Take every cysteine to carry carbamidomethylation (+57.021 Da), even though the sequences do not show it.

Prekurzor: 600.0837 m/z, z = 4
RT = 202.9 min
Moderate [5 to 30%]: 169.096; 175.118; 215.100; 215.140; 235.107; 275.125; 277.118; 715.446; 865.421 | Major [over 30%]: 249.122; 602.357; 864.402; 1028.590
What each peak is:
ion	m/z
y(1)	175.118
b(2)	215.100
y(5)	602.357
y(6)	715.446
y(9)	1028.590
Sequence: VDFEPAKLQQNVEALLADLKR (good)
Formula: C107H177N29O33; Calculated monoisotopic mass: 2396.3064 Da; Matched intensity: 35%; Cleavages seen: 5 of 20; From protein: Large ribosomal subunit protein uL1 (rplA, Q9HWC6); Residues: 178-198; Protein's organism: Pseudomonas aeruginosa

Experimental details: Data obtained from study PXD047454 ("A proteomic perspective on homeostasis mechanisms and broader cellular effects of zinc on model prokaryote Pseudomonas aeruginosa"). Species sampled: Pseudomonas aeruginosa PAO1. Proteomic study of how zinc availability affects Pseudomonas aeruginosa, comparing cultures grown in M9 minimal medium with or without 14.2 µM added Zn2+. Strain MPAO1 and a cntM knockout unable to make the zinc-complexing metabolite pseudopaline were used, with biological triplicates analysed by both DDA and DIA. The sample: material: cells; medium: M9 minimal medium; time: 16 h (mid-log phase). For digestion, trypsin was used. Source instrument: Q Exactive.